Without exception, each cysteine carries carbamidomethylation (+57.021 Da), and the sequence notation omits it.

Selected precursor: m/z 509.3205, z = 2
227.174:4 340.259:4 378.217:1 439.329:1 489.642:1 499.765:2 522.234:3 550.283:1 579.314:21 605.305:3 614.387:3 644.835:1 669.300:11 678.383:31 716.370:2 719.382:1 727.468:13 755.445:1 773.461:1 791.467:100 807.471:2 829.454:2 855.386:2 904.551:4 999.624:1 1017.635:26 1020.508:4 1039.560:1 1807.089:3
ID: LILVK(hib)M(ox)AK
Confidence in the match: good, 85%
Modifications: hydroxyisobutyrylation on K5 and oxidation on M6
Explained intensity: 83%
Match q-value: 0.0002
Precursor neutral mass: 1016.626 Da
Stretches of unproven order: K5-K8
Interpreted peaks: 791.467 (y6); 678.383 (y5); 1017.635 (precursor); 579.314 (y4); 727.468 (y6-CH4SO); 904.551 (y7); 340.259 (b3); 227.174 (b2); 614.387 (y5-CH4SO); 439.329 (b4)

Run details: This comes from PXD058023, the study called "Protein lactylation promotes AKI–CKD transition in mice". The sample material stems from Mus musculus. Conditions of this sample: material: kidney. Protein digestion was performed with trypsin. Mass spectrometer: timsTOF Pro. Fragment peaks have been charge-reduced to 1+ wherever their charge could be determined.